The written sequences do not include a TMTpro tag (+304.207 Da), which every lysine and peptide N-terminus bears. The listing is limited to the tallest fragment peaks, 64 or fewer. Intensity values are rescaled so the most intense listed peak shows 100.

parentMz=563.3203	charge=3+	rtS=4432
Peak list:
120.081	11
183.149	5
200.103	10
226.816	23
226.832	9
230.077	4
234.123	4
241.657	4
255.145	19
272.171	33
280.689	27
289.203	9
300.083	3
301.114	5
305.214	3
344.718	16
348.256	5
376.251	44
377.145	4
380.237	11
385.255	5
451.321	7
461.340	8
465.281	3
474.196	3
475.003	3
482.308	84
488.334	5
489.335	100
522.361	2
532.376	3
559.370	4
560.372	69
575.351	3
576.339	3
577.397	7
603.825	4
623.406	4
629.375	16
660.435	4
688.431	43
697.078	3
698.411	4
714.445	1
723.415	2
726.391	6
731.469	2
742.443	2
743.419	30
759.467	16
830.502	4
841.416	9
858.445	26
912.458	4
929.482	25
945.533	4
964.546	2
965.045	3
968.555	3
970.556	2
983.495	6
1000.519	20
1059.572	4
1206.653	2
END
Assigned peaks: 272.171 [y2 +PR], 385.255 [y3 +I], 482.308 [y4 +P], 241.657 [y4++], 629.375 [y5 +F], 743.419 [y6 +N], 858.445 [y7 +D], 929.482 [y8 +A], 1000.519 [y9 +A], 376.251 [b1 +A], 489.335 [b2 +I], 560.372 [b3 +A], 688.431 [b4 +Q], 759.467 [b5 +A], 830.502 [b6 +A], 945.533 [b7 +D], 1059.572 [b8 +N], 255.145 [y2-NH3], 465.281 [y4-NH3], 726.391 [y6-NH3], 841.416 [y7-NH3], 912.458 [y8-NH3], 983.495 [y9-NH3], 742.443 [b5-NH3], 348.256 [a1], 461.340 [a2], 532.376 [a3], 660.435 [a4], 731.469 [a5], 200.103 [int AQ], 230.077 [int DN], 301.114 [int ADN], 377.145 [int DNF], 474.196 [int DNFP], 120.081 [imm F], 305.214 [tag ion]
Top hit: AIAQAADNFPIPR (0.99)
Calculated monoisotopic mass: 1686.9378 Da; Error: +0.8 ppm; Explained intensity: 79%; Bond coverage: 11 of 12; From protein: Putative transcriptional regulator (Bd1722, Q6MMB4); Order not shown by the fragments: P12-R13

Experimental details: The sample under study is from Bdellovibrio bacteriovorus HD100. Experimental condition: strain: HD100 and K-12 MG1655; material: cell pellet; genotype: wild type; medium: Ca/HEPES buffer. The peptides result from digestion with trypsin. The mass spectrometer used for acquisition was Orbitrap Fusion Lumos.